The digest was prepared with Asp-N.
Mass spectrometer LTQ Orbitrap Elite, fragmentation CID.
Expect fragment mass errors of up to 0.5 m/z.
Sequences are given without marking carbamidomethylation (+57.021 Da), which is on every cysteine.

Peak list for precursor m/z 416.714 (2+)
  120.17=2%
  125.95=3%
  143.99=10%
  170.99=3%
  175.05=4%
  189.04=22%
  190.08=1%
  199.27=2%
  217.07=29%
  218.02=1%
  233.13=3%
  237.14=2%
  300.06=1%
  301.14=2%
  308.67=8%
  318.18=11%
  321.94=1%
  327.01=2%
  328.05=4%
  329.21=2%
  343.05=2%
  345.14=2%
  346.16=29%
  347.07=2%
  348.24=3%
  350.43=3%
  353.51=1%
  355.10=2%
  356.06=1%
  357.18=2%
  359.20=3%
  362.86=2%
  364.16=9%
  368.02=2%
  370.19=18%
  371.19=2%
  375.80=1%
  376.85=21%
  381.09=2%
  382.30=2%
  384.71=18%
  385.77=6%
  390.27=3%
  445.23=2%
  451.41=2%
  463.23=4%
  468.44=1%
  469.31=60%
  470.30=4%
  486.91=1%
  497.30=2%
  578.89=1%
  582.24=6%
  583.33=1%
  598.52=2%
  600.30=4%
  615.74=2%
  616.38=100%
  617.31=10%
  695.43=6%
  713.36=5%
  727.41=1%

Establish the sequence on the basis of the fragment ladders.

A neutral mass of 831.413 Da follows from the precursor at m/z 416.714 with charge 2+.

y ladder, read from the C-terminal end, beginning with water plus a proton (19.018):
y2 233.13: +214.11 = a gap that may be D + V, or L/I + T (this step gives no order)
y3 370.19: +137.06 = H
y4 469.31: +99.12 = V
y5 616.38: +147.07 = F
Last y ion to whole peptide (MH+): 216.04 = a gap that may be D + T, or E + S (this step gives no order)

b ladder, starting at 1.007 for a proton, read from the N-terminus:
b2 217.07: +216.06 = a gap that may be D + T, or E + S (this step gives no order)
b3 364.16: +147.09 = F
b4 463.23: +99.07 = V
b5 600.30: +137.07 = H
b6 713.36: +113.06 = L/I
(MH+ - H2O) less the final b ion: 101.05 = T

What the steps support is <gap 216.06>FVHLT; they leave the rest open. L = Leu or Ile.

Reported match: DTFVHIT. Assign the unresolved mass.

- DT: calculated 216.075, observed 216.06
Calculated mass 831.413 Da; observed 831.413 Da.

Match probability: 99%
What each peak is: 189.04 (a2); 217.07 (b2); 233.13 (y2); 308.67 (y5^2+); 346.16 (b3-H2O); 359.20 (y6^2+); 364.16 (b3); 370.19 (y3); 371.19 (y3 13C); 445.23 (b4-H2O); 463.23 (b4); 469.31 (y4); 470.30 (y4 13C); 582.24 (b5-H2O); 583.33 (b5-H2O 13C); 600.30 (b5); 616.38 (y5); 617.31 (y5 13C); 695.43 (b6-H2O); 713.36 (b6)